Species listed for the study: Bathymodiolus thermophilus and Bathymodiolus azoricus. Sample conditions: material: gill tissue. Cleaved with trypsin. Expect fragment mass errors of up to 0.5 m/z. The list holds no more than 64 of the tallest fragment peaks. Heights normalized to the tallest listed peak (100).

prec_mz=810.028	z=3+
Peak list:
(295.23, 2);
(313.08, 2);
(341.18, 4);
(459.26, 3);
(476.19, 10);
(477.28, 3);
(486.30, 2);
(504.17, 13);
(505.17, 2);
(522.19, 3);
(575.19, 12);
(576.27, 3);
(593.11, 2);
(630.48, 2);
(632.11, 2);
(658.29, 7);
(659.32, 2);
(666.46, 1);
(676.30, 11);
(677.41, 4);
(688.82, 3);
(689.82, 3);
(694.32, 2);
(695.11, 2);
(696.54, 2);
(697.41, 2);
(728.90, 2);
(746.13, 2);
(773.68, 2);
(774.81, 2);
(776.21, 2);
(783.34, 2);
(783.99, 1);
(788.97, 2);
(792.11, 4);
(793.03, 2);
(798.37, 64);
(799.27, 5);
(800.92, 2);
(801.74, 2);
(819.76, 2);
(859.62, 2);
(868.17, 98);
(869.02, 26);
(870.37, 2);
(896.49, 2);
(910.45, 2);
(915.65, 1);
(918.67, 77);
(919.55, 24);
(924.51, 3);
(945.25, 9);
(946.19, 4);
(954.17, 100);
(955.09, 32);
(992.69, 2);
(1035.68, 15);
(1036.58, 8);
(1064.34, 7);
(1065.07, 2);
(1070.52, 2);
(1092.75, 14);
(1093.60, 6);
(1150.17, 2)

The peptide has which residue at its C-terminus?
Residue: arginine (R).

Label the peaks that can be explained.
954.17	y17++
868.17	y15++
918.67	y16++
1035.68	y18++
1092.75	y20++
504.17	b5-H2O
676.30	b7-H2O
945.25	y17-H2O++ or y17-NH3++
1064.34	y19++
677.41	b7-H2O M+1
341.18	b4-H2O
522.19	b5
696.54	y12++
505.17	b5-H2O M+1
694.32	b7
728.90	y20+++
746.13	y13++

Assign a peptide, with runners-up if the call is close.
EDGGYATPFVEATNHDDTFVSR
Confidence in the match: confident

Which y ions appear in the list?
y12, y13, y15, y16, y17, y18, y19 and y20.